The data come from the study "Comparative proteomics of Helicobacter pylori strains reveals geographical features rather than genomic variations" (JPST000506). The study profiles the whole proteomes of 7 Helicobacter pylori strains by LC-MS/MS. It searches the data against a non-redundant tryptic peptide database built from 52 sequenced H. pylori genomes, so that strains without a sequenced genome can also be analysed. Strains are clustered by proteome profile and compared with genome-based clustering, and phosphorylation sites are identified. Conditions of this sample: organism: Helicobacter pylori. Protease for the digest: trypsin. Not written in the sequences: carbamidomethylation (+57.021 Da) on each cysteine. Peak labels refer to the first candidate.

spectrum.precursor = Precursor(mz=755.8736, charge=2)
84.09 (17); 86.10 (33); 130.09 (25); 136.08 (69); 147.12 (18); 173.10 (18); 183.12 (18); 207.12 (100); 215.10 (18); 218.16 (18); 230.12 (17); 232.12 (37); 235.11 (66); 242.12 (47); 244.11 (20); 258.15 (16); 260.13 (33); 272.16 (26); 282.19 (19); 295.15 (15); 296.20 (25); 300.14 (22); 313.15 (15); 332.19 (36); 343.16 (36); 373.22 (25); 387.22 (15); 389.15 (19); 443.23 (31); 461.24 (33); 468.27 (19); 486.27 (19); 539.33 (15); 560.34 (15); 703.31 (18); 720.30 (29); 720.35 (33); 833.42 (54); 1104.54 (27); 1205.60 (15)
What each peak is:
a2: 207.12
y2: 218.16
b2: 235.11
internal SAL: 272.16
y3: 332.19
internal VEN: 343.16
internal CVE: 389.15
y4-H2O: 443.23
y4: 461.24
internal LLCV: 486.27
y6-NH3: 703.31
y6: 720.35
y7: 833.42
y10: 1104.54
y11: 1205.60
Proposed peptide: AYATSALLCVENAK (0.99)
Modifications: only the fixed ones
Precursor error: -11.3 ppm
Share of listed intensity explained: 47%
Backbone bonds with an ion: 8 of 13
Stretches of unproven order: A1-Y2, S5-L7, C9-V10, A13-K14